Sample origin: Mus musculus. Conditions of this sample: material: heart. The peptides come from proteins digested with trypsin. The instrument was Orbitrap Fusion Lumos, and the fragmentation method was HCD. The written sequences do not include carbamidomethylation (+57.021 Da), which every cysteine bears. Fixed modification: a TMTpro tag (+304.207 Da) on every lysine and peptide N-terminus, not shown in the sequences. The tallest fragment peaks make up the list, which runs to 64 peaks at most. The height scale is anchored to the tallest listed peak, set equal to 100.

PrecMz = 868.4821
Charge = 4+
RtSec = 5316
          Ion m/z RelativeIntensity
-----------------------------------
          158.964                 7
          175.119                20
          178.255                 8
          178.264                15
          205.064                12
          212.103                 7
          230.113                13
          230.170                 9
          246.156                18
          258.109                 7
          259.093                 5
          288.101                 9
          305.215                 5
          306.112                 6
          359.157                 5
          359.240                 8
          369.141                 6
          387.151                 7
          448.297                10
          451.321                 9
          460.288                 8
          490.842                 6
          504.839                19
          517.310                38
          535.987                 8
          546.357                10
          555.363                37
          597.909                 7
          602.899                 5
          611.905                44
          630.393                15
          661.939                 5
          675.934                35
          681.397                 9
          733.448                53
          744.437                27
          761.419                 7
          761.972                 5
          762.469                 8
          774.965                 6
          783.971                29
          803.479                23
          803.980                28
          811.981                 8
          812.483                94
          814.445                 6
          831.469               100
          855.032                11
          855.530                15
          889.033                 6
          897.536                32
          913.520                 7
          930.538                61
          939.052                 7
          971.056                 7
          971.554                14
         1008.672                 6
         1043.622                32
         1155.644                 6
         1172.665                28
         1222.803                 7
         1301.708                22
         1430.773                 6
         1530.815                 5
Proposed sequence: KGTITIQDTGIGM(+15.99)TQEELVSNLGTIAR
Probability: 0.99
Theoretical neutral mass: 3469.8947 Da
Error: +1.3 ppm
Explained intensity: 85%
Bonds covered: 22 of 26
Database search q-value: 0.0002
Measured neutral mass: 3469.899 Da
Labelled peaks: 175.119 y1; 205.064 internal-GM(+15.99); 212.103 internal-TQ-H2O; 230.113 internal-TQ; 246.156 y2; 258.109 internal-QE; 259.093 internal-EE; 288.101 internal-GM(+15.99)T-H2O; 305.215 cleaved tag; 306.112 internal-GM(+15.99)T; 359.157 internal-TQE; 359.240 y3; 369.141 internal-QEE-H2O; 387.151 internal-QEE; 448.297 b3 2+; 460.288 y4; 504.839 b4 2+; 517.310 y5; 546.357 b5-H2O 2+; 555.363 b5 2+; 602.899 b6-H2O 2+; 611.905 b6 2+; 630.393 y6; 675.934 b7 2+; 733.448 b8 2+; 744.437 y7; 774.965 b9-H2O 2+; 783.971 b9 2+; 803.479 b10-H2O 2+; 803.980 b10-H2O 2+ iso1; 812.483 b10 2+; 814.445 y8-NH3; 831.469 y8; 897.536 b12 2+; 930.538 y9; 971.056 b13 2+; 971.554 b13 2+ iso1; 1008.672 b4; 1043.622 y10; 1155.644 y11-NH3; 1172.665 y11; 1222.803 b6; 1301.708 y12; 1530.815 y14